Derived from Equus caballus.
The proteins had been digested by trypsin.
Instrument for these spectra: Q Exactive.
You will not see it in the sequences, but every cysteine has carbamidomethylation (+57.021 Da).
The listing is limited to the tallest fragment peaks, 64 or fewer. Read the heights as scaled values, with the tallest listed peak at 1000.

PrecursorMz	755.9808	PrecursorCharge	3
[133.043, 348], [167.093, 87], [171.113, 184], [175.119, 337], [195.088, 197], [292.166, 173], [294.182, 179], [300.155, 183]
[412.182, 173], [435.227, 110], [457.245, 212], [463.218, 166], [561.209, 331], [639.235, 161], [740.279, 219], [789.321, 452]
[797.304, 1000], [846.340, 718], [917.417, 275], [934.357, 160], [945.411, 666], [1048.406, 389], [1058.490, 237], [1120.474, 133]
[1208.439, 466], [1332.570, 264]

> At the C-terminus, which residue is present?
Arginine, i.e. R.

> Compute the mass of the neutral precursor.
The expression (m/z − 1.00728) × 3 evaluates to 2264.921 Da.

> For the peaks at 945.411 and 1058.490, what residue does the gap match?
The gap equals 113.079 and corresponds to leucine or isoleucine (L/I), which has a residue mass of 113.084.

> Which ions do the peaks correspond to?
175.119: y1+
639.235: y5+
740.279: y6+
797.304: y7+
934.357: y8+
1048.406: y10+
1208.439: y11+
561.209: b4+
789.321: b6+
846.340: b7+
945.411: b8+
1058.490: b9+
1332.570: b12+
917.417: a8+
167.093: int GH-CO
195.088: int GH
133.043: immonium C(cam)

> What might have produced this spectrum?
RCEDLDGVICGGHGTCSCGR 0.99

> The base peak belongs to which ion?
The peak at m/z 797.304 is assigned to y7+, which represents the last 7 residues (GTCSCGR), charge 1+.

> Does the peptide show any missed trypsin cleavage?
Uncut after R1; total 1.